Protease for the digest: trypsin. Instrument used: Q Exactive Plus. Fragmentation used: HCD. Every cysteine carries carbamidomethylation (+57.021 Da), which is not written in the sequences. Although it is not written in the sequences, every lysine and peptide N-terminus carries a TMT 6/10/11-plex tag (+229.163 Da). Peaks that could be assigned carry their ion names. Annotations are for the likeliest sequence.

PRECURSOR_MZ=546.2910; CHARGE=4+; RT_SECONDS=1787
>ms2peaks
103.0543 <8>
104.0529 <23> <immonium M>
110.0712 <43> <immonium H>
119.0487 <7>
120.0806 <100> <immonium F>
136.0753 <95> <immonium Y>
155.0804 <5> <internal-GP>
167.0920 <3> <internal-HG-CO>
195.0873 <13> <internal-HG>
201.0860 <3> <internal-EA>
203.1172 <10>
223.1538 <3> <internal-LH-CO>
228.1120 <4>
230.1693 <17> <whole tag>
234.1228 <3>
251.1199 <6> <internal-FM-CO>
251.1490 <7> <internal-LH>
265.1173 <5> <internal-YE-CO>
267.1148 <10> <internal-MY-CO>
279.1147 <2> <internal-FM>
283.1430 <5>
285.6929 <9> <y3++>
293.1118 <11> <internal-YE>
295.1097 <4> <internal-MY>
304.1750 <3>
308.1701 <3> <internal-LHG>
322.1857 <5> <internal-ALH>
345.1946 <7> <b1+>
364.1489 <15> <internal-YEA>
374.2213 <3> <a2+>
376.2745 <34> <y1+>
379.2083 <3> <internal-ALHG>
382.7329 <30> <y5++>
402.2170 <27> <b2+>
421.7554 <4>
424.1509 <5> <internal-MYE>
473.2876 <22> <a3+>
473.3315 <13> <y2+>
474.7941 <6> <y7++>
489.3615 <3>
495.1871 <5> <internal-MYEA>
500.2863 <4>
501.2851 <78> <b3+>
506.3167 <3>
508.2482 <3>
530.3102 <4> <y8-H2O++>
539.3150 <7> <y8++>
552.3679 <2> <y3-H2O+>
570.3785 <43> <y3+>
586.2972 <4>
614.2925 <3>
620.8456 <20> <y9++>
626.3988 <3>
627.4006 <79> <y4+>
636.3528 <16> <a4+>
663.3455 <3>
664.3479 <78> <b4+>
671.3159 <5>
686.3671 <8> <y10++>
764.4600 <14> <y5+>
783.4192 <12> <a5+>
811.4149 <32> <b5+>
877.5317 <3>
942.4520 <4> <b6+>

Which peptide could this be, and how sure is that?
1. DGVYFMYEALHGPPK	99%

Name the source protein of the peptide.
Adenylosuccinate synthetase isozyme 2 (ADSS2, Q5ZJL5), residues 228 to 242.

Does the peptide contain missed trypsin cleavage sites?
Zero.

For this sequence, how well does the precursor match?
The theoretical m/z is 546.2906, which gives an error of +0.7 ppm.